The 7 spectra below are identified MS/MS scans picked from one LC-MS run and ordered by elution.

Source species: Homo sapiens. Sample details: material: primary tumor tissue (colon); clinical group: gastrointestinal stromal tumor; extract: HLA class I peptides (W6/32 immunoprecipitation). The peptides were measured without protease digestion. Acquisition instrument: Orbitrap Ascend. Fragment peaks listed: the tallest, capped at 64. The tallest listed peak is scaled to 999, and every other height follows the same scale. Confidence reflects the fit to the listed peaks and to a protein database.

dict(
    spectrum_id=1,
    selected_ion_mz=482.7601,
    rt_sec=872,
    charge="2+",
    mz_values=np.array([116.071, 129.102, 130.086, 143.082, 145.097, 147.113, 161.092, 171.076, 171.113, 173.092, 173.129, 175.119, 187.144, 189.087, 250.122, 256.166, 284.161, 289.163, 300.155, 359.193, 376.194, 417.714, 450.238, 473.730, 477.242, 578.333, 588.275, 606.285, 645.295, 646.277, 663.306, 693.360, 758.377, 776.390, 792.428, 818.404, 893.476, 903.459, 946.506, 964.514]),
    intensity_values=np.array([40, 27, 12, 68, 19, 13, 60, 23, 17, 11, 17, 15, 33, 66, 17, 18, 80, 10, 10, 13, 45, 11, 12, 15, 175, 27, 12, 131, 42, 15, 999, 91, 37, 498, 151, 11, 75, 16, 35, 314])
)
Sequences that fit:
- ATVDKTVCK | 0.90
PTMs: none
Formula: C40H73N11O14S
Backbone bonds with an ion: 7 of 8
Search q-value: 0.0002
Protein's organism: Homo sapiens
Precursor neutral mass: 963.506 Da
Fragment annotation: {"y1": 147.11, "y2": 250.12, "y4": 450.24, "y5": 578.33, "y6": 693.36, "y7": 792.43, "y8": 893.48, "b2": 173.09, "b8": 818.40, "y1-18": 129.10, "y1-17": 130.09, "b6-17^2+": 300.16, "a2": 145.10, "parent": 964.51}

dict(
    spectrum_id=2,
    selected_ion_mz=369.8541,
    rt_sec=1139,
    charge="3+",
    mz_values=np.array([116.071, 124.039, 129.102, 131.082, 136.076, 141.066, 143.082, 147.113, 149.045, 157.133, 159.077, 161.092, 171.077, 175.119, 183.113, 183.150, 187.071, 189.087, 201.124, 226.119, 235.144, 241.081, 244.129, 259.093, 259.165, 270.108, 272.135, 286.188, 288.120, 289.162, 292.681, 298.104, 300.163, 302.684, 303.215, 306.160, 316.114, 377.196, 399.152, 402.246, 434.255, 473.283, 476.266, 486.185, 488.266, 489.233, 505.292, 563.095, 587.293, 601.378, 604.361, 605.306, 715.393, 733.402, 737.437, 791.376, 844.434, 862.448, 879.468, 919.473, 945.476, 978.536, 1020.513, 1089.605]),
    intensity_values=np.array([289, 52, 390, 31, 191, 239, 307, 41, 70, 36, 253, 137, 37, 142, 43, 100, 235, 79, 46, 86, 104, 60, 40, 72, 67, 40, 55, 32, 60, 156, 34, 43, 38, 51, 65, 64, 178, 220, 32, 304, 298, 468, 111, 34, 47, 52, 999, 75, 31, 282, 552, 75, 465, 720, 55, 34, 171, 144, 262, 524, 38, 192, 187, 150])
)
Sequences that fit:
- STGEEVAMRK | 0.99
PTMs: none
Formula: C44H78N14O17S
Backbone bonds with an ion: 9 of 9
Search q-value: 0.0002
Protein's organism: Homo sapiens
Precursor neutral mass: 1106.540 Da
Fragment annotation: {"y1": 147.11, "y2": 303.22, "y3": 434.26, "y4": 505.29, "y5": 604.36, "y5^2+": 302.68, "y6": 733.40, "y7": 862.45, "y8": 919.47, "y9": 1020.51, "b2": 189.09, "y1-18": 129.10, "y2-17": 286.19, "y4-17": 488.27, "y6-18": 715.39, "y7-18": 844.43, "b2-18": 171.08, "b5-18": 486.19, "a2": 161.09, "internal TG-28": 131.08, "internal TG-18": 141.07, "internal TG": 159.08, "internal GE": 187.07, "internal EE-18": 241.08, "internal EE": 259.09, "internal TGE-18": 270.11, "internal TGE": 288.12, "internal GEE-18": 298.10, "internal GEE": 316.11}
Further peaks fit a co-eluting peptide: KVYDKAINR [z=3] - y1 175.12, y2 289.16, y3 402.25, y4 473.28, y5 601.38, y7 879.47, y8 978.54

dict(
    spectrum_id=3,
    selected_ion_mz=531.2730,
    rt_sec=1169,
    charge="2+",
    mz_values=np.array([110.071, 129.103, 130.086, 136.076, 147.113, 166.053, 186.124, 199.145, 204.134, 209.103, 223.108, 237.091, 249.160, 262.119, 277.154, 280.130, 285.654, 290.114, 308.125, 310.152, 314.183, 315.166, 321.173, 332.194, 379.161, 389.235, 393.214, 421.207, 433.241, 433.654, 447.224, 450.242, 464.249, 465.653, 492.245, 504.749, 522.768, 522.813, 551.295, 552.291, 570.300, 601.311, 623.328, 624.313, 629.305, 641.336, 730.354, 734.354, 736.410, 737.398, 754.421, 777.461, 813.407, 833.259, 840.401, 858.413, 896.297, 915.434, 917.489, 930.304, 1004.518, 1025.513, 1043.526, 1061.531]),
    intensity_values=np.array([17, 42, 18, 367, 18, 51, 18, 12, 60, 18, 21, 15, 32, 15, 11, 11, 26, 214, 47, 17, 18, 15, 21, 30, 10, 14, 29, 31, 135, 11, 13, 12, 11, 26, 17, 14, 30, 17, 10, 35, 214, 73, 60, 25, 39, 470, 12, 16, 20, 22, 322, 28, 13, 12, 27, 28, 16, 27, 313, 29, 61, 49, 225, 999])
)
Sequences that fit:
- GSYLAHTQGK | 0.99
PTMs: none
Formula: C46H72N14O15
Backbone bonds with an ion: 9 of 9
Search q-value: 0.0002
Protein's organism: Homo sapiens
Precursor neutral mass: 1060.531 Da
Fragment annotation: {"y1": 147.11, "y2": 204.13, "y3": 332.19, "y4": 433.24, "y5": 570.30, "y5^2+": 285.65, "y6": 641.34, "y6^2+": 321.17, "y7": 754.42, "y8": 917.49, "y9": 1004.52, "b3": 308.13, "b4": 421.21, "b5": 492.25, "b6": 629.31, "b7": 730.35, "b8": 858.41, "b9": 915.43, "y1-18": 129.10, "y1-17": 130.09, "y2-18": 186.12, "y3-18": 314.18, "y3-17": 315.17, "y5-18": 552.29, "y6-18": 623.33, "y6-17": 624.31, "y7-18": 736.41, "y7-17": 737.40, "y8-18^2+": 450.24, "b3-18": 290.11, "b8-18": 840.40, "a3": 280.13, "a4": 393.21, "a5": 464.25, "a6": 601.31, "internal AH": 209.10, "internal YL-28": 249.16, "internal YL": 277.15, "internal AHT": 310.15, "immonium H": 110.07, "immonium Y": 136.08}

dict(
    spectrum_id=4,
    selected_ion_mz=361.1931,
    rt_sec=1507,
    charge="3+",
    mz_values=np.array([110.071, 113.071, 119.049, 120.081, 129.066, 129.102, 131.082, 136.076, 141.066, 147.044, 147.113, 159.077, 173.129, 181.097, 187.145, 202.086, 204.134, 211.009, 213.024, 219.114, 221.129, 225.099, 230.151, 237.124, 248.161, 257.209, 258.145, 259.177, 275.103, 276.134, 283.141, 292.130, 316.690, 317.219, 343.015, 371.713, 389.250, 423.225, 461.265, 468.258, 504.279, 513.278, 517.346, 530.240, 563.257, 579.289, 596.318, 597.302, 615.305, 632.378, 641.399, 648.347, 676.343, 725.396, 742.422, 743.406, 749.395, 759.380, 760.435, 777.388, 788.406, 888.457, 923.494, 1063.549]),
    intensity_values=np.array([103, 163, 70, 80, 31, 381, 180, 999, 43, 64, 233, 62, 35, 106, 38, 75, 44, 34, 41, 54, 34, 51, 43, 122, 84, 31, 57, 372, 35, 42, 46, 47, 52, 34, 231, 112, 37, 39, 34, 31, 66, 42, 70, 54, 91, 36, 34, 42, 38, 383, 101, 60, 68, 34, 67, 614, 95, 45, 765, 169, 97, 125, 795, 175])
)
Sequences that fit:
- GTYQDRLTK | 0.99
PTMs: none
Formula: C46H76N14O16
Backbone bonds with an ion: 6 of 8
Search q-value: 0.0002
Protein's organism: Homo sapiens
Precursor neutral mass: 1080.557 Da
Fragment annotation: {"y1": 147.11, "y2": 248.16, "y4": 517.35, "y4^2+": 259.18, "y5": 632.38, "y5^2+": 316.69, "y6": 760.44, "y7": 923.49, "b2": 159.08, "y1-18": 129.10, "y2-18": 230.15, "y6-18": 742.42, "y6-17": 743.41, "y6-18^2+": 371.71, "b2-18": 141.07, "a2": 131.08, "internal YQ": 292.13, "internal QDRL": 513.28, "internal YQDR": 563.26, "immonium Y": 136.08}

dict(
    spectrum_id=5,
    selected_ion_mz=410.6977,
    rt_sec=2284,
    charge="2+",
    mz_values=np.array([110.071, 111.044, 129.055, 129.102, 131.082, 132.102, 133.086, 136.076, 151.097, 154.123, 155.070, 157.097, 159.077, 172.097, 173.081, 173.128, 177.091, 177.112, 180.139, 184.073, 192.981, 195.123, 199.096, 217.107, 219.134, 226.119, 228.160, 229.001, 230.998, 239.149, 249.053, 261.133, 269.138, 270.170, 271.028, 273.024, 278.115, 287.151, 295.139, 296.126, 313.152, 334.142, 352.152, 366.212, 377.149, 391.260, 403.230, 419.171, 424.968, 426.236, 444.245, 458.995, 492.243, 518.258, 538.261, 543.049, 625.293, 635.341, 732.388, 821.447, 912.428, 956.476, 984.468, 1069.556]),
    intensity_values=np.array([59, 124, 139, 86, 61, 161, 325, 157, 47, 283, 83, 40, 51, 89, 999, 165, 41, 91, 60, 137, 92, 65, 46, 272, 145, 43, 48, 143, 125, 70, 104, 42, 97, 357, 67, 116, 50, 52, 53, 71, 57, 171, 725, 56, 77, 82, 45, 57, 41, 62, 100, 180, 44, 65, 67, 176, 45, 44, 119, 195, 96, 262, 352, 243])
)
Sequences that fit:
- SAAM(+15.99)PGASL | 0.90
PTMs: oxidation on M4
Formula: C33H57N9O13S
Backbone bonds with an ion: 4 of 8
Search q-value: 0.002
Protein's organism: Homo sapiens
Precursor neutral mass: 819.381 Da
Fragment annotation: {"y1": 132.10, "y2": 219.13, "y5": 444.25, "b2": 159.08, "b4": 377.15, "y5-18": 426.24, "b4-64": 313.15, "b7-64": 538.26, "b8-64": 625.29, "a2": 131.08}

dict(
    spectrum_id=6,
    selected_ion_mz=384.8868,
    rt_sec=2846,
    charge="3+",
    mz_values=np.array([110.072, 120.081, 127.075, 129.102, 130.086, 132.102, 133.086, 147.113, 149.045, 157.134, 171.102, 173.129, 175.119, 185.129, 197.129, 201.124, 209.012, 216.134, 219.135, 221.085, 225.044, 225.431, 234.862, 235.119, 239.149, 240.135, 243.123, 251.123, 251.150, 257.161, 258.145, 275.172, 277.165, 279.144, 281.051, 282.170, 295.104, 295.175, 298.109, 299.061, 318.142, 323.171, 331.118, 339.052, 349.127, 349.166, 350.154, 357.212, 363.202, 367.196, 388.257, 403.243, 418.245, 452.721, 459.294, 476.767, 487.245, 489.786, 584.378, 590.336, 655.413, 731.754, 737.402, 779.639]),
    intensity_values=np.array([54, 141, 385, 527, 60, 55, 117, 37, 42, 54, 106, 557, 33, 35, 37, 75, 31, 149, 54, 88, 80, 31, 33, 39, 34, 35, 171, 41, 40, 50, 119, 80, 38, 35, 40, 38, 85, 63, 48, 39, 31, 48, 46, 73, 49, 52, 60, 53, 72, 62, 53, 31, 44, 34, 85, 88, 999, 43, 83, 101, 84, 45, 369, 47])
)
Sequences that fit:
- TVSKFMAIQK | 0.99
PTMs: none
Formula: C52H89N13O14S
Backbone bonds with an ion: 7 of 9
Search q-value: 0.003
Protein's organism: Homo sapiens
Precursor neutral mass: 1151.639 Da
Fragment annotation: {"y1": 147.11, "y2": 275.17, "y3": 388.26, "y4": 459.29, "y5": 590.34, "y6": 737.40, "y8^2+": 476.77, "b2": 201.12, "y1-18": 129.10, "y1-17": 130.09, "y2-18": 257.16, "y2-17": 258.15, "a2": 173.13, "internal FMA": 350.15, "internal SKF": 363.20, "immonium F": 120.08}

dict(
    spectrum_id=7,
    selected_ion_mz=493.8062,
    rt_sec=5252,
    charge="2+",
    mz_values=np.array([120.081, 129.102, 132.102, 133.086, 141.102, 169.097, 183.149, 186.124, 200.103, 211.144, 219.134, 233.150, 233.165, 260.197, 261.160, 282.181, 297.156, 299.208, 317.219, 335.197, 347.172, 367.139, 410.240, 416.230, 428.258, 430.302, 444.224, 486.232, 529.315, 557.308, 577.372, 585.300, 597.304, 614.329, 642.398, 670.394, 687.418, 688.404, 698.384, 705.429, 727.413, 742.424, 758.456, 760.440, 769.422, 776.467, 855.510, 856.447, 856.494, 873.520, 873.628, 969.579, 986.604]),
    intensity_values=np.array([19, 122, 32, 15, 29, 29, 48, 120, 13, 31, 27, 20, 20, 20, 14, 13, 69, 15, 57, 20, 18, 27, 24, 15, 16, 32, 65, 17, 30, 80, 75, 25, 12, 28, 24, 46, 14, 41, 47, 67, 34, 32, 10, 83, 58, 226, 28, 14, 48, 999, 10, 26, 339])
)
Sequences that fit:
- LPAQFIGKL | 0.99
PTMs: none
Formula: C48H79N11O11
Backbone bonds with an ion: 8 of 8
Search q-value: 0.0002
Protein's organism: Homo sapiens
Precursor neutral mass: 985.598 Da
Fragment annotation: {"y1": 132.10, "y2": 260.20, "y3": 317.22, "y4": 430.30, "y5": 577.37, "y6": 705.43, "y7": 776.47, "y8": 873.52, "b2": 211.14, "b3": 282.18, "b4": 410.24, "b5": 557.31, "b6": 670.39, "b7": 727.41, "b8": 855.51, "b8^2+": 428.26, "y3-18": 299.21, "y6-17": 688.40, "y8-17": 856.49, "a2": 183.15, "a5": 529.32, "a6": 642.40, "parent": 986.60, "internal PA-28": 141.10, "internal PA": 169.10, "internal GK": 186.12, "internal AQ": 200.10, "internal FI-28": 233.17, "internal FI": 261.16, "internal PAQ": 297.16, "internal AQF": 347.17, "internal PAQF": 444.22, "internal PAQFIG": 614.33, "immonium F": 120.08}